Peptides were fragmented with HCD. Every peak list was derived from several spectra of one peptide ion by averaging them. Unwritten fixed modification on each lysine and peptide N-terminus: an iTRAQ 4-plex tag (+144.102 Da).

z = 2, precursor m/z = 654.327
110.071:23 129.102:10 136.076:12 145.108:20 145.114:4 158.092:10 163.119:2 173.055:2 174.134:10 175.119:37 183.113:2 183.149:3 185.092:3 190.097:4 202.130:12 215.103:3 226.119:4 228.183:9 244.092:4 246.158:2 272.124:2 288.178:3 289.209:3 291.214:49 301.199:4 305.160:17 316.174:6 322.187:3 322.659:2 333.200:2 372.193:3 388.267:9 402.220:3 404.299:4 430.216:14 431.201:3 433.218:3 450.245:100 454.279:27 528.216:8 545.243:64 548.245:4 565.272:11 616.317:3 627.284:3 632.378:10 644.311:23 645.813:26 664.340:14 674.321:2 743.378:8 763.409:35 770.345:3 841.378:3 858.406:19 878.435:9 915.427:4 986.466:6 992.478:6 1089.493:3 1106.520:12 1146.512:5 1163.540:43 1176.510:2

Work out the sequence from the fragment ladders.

With m/z 654.327 and charge 2+, the precursor has a neutral mass of 1306.639 Da.

Beginning at water plus a proton (19.018), read the y ions from the C-terminus:
y1 175.119: +156.101 = R
y2 322.187: +147.068 = F
y? 450.245: +128.058 = a mass that would fit Q, or A + G
y? 565.272: +115.027 = D
y? 664.340: +99.068 = V
y? 763.409: +99.069 = V
y? 878.435: +115.026 = D
y? 992.478: +114.043 = N
y? 1106.520: +114.042 = N
From: last y ion; to: whole peptide (MH+); difference: 201.13 = G with the terminal +144.10

The b ions, taken from the N-terminus, build up from a proton (1.007):
b1 202.130: +201.123 = G with the terminal +144.10
b2 316.174: +114.044 = N
b3 430.216: +114.042 = N
b4 545.243: +115.027 = D
b5 644.311: +99.068 = V
b6 743.378: +99.067 = V
b7 858.406: +115.028 = D
b8 915.427: +57.021 = G
b9 986.466: +71.039 = A
Going from the last b ion to the whole peptide (MH+ minus water): 303.17 = a mass that would fit F + R

Result: GNNDVVDGAFR, 1306.639 Da (calculated).

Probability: 99%
Matched peaks:
145.11 cleaved tag
158.09 y1-17
173.06 internal-DG
174.13 a1
175.12 y1
202.13 b1
215.10 internal-DV
244.09 internal-DGA
272.12 internal-VDG
288.18 a2
305.16 y2-17
316.17 b2
322.19 y2
402.22 a3
430.22 b3
433.22 y4-17
450.25 y4
528.22 b4-17
545.24 b4
548.25 y5-17
565.27 y5
616.32 a5
627.28 b5-17
644.31 b5
645.81 p-17^2+
664.34 y6
743.38 b6
763.41 y7
841.38 b7-17
858.41 b7
878.44 y8
915.43 b8
986.47 b9
992.48 y9
1089.49 y10-17
1106.52 y10